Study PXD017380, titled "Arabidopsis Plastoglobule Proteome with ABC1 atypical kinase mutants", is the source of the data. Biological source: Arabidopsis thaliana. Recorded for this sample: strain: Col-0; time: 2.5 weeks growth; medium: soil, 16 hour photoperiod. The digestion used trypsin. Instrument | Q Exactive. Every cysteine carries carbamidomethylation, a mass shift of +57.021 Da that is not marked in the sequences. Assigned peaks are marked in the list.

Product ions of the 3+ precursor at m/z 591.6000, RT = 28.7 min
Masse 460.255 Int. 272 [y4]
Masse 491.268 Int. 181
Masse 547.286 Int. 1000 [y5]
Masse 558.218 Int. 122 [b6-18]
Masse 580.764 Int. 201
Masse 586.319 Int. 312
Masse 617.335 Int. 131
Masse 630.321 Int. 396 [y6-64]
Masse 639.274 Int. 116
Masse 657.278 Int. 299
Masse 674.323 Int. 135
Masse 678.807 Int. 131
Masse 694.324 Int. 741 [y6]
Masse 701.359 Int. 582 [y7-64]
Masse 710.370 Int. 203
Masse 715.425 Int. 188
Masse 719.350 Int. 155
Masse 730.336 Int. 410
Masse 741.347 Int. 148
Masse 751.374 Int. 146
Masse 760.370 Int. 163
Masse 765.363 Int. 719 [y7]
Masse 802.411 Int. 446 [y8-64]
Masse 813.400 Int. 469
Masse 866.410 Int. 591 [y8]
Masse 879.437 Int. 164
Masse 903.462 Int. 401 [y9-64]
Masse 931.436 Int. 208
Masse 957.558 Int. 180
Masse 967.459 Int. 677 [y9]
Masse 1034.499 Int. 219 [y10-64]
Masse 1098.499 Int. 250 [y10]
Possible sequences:
1. NSTDASVMTTAM(ox)SGVER	90%
Modified residues: oxidation on M12
Elemental formula: C68H117N21O30S2
Theoretical neutral mass: 1771.7717 Da
Error: +3.7 ppm
Backbone bonds with an ion: 7 of 16
Measured neutral mass: 1771.778 Da